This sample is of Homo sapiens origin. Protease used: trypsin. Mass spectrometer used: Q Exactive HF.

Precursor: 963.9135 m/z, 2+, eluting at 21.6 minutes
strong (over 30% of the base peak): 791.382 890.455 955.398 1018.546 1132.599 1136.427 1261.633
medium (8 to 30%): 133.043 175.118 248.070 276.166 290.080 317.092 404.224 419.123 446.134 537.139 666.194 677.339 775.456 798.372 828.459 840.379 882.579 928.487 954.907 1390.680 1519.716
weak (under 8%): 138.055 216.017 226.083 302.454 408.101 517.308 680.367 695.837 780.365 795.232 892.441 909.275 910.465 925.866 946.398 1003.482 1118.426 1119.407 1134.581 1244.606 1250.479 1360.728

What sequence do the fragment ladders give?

The neutral mass is 1925.812 Da for the 2+ precursor at m/z 963.9135.

Start at 19.018 (water plus a proton) and follow the y series from the C-terminus:
y1 175.118: +156.100 = R
y2 276.166: +101.048 = T
y3 404.224: +128.058 = Q
y4 517.308: +113.084 = L/I
y5 677.339: +160.031 = C(+57.02)
y6 791.382: +114.043 = N
y7 890.455: +99.073 = V
y8 1018.546: +128.091 = K
y9 1132.599: +114.053 = N
y10 1261.633: +129.034 = possibly E
y11 1390.680: +129.047 = E
y12 1519.716: +129.036 = E
From: last y ion; to: whole peptide (MH+); difference: 407.10 = a gap (residues unknown)

In the b series, reading runs from the N-terminus and begins at a proton (1.007):
b2 248.070: +247.063 = a gap consistent with C(+57.02) + S
b3 408.101: +160.031 = C(+57.02)
b4 537.139: +129.038 = E
b5 666.194: +129.055 = E
b6 795.232: +129.038 = possibly E
b7 909.275: +114.043 = N
b9 1136.427: +227.152 = a gap consistent with A + R, or K + V
b10 1250.479: +114.052 = N

The steps fix [gap 247.063]C[+57.0215]EE[gap 129.038]NKVNC[+57.0215]LQTR, where a mass stands for residues that they leave open. L is written for L/I.

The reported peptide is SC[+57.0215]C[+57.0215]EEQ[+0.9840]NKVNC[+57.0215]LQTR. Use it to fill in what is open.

Gap 247.063 -> SC[+57.0215] (247.063)
Gap 129.038 -> Q[+0.9840] (129.043)
Total: 1925.803 Da calculated, 1925.812 Da from the precursor.

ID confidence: fairly high
Annotation:
| m/z | ion |
|---|---|
| 175.118 | y1 |
| 276.166 | y2 |
| 404.224 | y3 |
| 517.308 | y4 |
| 677.339 | y5 |
| 791.382 | y6 |
| 890.455 | y7 |
| 1018.546 | y8 |
| 1132.599 | y9 |
| 1261.633 | y10 |
| 1390.680 | y11 |
| 695.837 | y11^2+ |
| 1519.716 | y12 |
| 840.379 | y13^2+ |
| 248.070 | b2 |
| 408.101 | b3 |
| 537.139 | b4 |
| 666.194 | b5 |
| 795.232 | b6 |
| 909.275 | b7 |
| 1136.427 | b9 |
| 1250.479 | b10 |
| 1244.606 | y10-17 |
| 1118.426 | b9-18 |
| 1119.407 | b9-17 |
| 954.907 | prec-18^2+ |
| 955.398 | prec-17^2+ |
| 290.080 | internal C[+57.0215]E |
| 419.123 | internal C[+57.0215]EE |
| 133.043 | C(cam) immonium |